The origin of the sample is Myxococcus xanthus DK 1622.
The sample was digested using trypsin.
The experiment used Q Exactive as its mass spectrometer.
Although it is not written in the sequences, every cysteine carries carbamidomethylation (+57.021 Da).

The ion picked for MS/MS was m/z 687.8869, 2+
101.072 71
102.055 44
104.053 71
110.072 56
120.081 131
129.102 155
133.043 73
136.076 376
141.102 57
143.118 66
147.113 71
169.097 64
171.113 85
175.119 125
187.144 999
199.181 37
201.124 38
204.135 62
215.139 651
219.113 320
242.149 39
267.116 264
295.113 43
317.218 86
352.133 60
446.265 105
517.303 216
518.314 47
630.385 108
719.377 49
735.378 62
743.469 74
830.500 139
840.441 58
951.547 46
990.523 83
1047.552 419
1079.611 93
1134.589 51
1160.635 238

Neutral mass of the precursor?
1373.759 Da, where the mass equals 2 times (m/z − 1.00728).

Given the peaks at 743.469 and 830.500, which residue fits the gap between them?
gap=87.031; residue=serine (S); residue mass=87.032

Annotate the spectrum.
147.113 (y_1 +K) | 317.218 (y_3 +GL) | 446.265 (y_4 +E) | 517.303 (y_5 +A) | 630.385 (y_6 +L) | 743.469 (y_7 +L) | 830.500 (y_8 +S) | 990.523 (y_9 +C) | 1047.552 (y_10 +G) | 1160.635 (y_11 +L) | 215.139 (b_2 +TL) | 129.102 (y_1-H2O) | 187.144 (a_2) | 143.118 (internal LG-CO) | 171.113 (internal LG) | 201.124 (internal SL) | 102.055 (Imm-E) | 133.043 (Imm-C(cam))

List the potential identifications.
TLLGCSLLAEGLK (0.99)

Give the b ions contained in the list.
b2.